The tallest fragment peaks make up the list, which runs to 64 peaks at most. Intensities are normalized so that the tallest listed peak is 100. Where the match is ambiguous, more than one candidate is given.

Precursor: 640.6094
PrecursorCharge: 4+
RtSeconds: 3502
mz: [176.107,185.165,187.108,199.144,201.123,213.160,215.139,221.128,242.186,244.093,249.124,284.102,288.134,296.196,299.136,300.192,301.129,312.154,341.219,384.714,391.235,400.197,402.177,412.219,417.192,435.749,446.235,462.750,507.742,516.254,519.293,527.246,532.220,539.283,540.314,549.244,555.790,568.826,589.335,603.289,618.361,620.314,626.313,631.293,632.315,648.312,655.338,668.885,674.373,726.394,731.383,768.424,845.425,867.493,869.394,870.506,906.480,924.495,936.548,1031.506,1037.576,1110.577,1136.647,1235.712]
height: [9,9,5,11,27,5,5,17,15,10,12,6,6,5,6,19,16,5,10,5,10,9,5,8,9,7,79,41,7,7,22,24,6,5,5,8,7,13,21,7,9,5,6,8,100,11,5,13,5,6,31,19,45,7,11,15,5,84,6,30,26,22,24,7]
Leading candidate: IKPSNIDVGADLTVVLPTHPTPFK [99%]
Mods: none
Formula: C118H191N29O34
Precursor mass error: -0.9 ppm
Bonds covered: 13 of 23
Specificity: one end was not made by the enzyme
Interpreted peaks: 391.235 = y3 +PFK, 589.335 = y5 +PT, 726.394 = y6 +H, 924.495 = y8 +PT, 462.750 = y8^2, 1037.576 = y9 +L, 519.293 = y9^2, 1136.647 = y10 +V, 568.826 = y10^2, 1235.712 = y11 +V, 618.361 = y11^2, 668.885 = y12^2 +T, 242.186 = b2 +IK, 540.314 = b5 +PSN, 768.424 = b7 +ID, 384.714 = b7^2, 867.493 = b8 +V, 1110.577 = b11 +GAD, 555.790 = b11^2, 906.480 = y8-18, 244.093 = internal-GAD, 299.136 = internal-PSN, 300.192 = internal-TVV, 412.219 = internal-PSNI, 527.246 = internal-PSNID, 626.313 = internal-PSNIDV

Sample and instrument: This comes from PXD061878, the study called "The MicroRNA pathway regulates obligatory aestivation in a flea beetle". The sample analysed here came from Psylliodes chrysocephalus. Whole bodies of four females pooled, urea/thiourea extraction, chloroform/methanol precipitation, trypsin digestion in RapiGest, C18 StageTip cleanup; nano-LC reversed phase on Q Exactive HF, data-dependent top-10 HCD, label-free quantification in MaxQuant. Recorded for this sample: material: whole body, adult females (pool of 4). The proteins had been digested by trypsin. Fragmentation type: HCD.